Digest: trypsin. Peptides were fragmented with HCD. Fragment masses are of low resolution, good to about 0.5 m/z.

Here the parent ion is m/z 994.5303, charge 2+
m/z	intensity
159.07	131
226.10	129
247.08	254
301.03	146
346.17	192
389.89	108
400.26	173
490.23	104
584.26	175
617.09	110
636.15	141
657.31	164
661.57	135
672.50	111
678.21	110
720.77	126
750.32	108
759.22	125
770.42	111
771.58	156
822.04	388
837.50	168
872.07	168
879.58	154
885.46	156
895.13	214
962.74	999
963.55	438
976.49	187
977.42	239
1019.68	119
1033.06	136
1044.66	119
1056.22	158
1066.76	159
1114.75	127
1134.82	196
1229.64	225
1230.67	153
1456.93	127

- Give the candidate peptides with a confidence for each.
  VM(+15.99)VWNLDTKDSVIAGPVK
Reliability: very strong

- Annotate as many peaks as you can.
  y15(2+)	822.04
b2	247.08
y12	1229.64
b3	346.17
y6	584.26
y4	400.26
y9	885.46
y12 isotope	1230.67
W immonium	159.07
y11	1114.75
y14	1456.93
b6	759.22
y8	770.42

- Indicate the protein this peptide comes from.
  Coronin-2A (Coro2a, Q8C0P5), residues 157 to 174.

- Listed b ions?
  b2, b3 and b6.